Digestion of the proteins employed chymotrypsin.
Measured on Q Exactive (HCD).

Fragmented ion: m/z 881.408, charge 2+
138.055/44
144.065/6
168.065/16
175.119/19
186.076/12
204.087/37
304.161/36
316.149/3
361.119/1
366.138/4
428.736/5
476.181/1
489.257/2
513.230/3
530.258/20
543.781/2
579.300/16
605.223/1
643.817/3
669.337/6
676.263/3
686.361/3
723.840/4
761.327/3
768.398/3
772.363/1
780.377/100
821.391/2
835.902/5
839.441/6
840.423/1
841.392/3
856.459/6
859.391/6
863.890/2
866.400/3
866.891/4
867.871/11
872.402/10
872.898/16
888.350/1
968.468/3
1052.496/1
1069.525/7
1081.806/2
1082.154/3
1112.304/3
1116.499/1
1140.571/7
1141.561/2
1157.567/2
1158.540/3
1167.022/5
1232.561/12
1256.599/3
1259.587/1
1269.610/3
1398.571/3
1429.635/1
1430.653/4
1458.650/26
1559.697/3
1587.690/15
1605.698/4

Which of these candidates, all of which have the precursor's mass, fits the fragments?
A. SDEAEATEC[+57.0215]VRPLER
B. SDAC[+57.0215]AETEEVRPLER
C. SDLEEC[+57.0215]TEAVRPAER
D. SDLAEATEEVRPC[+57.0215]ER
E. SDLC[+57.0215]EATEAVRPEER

E

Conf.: secure
Assigned peaks: y1 = 175.12, y2 = 304.16, b3 = 316.15, internal C[+57.0215]EA = 361.12, y7²⁺ = 428.74, b4 = 476.18, y4-NH3 = 513.23, y4 = 530.26, y9²⁺ = 543.78, y10²⁺ = 579.30, b5 = 605.22, y11²⁺ = 643.82, y5-NH3 = 669.34, b6 = 676.26, y5 = 686.36, y12²⁺ = 723.84, y6-NH3 = 768.40, y13²⁺ = 780.38, y7-NH3 = 839.44, y7 = 856.46, precursor-H2O²⁺ = 872.40, precursor-NH3²⁺ = 872.90, b8-H2O = 888.35, y8-NH3 = 968.47, y9-NH3 = 1069.53, y10-NH3 = 1140.57, b11 = 1232.56, y11-NH3 = 1269.61, y12-NH3 = 1429.64, a13 = 1430.65, b13 = 1458.65, a14 = 1559.70, b14 = 1587.69